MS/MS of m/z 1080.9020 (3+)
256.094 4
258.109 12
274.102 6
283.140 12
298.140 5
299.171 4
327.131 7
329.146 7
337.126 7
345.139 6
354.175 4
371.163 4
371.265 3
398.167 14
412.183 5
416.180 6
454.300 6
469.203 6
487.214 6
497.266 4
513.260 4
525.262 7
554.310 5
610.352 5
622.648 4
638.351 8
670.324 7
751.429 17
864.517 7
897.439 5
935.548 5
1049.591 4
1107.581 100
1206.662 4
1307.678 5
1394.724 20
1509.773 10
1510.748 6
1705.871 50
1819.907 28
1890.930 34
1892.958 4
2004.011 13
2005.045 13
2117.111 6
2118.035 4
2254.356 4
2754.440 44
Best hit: AAADSAPEANLLIIANPVN[+0.9840]STVPIC[+57.0215]AEVYKK, highly likely, 90%
Elemental formula: C143H234N36O47S | Calculated monoisotopic mass: 3239.6748 Da | Precursor mass error: +2.9 ppm | Backbone bonds with an ion: 14 of 30 | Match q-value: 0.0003 | Source protein: Malate dehydrogenase (BJF96_g5591, A0A2J8CJ05) | Residues: 122-152 | Taxon: Verticillium dahliae | Measured neutral mass: 3239.684 Da | Order not shown by the fragments: A1-D4, P7-L12, P17-V18, P23-I24, C25-K31
Peak identities: 897.439 y7; 1107.581 y9; 1206.662 y10; 1307.678 y11; 1394.724 y12; 1509.773 y13; 1705.871 y15; 1819.907 y16; 1890.930 y17; 2004.011 y18; 2117.111 y19; 2754.440 y25; 329.146 b4; 416.180 b5; 487.214 b6; 497.266 y8-NH3++; 398.167 b5-H2O; 469.203 b6-H2O; 258.109 AAD internal; 274.102 ADS internal; 283.140 ANP internal; 298.140 APE internal; 299.171 ANL internal; 345.139 AADS internal; 412.183 PEAN internal; 454.300 NLLI internal; 525.262 PEANL internal

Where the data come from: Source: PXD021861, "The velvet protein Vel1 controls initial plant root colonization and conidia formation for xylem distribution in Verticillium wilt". Sample: Verticillium dahliae JR2. Sample conditions: strain: JR2; material: mycelium; medium: potato dextrose medium; time: 72 h growth; extract: GFP-Trap affinity pull-down. The protein sample was treated with trypsin for digestion. Acquisition was done on Q Exactive HF. Multiply charged fragments may be listed at their singly charged m/z, since the data were charge-deconvoluted.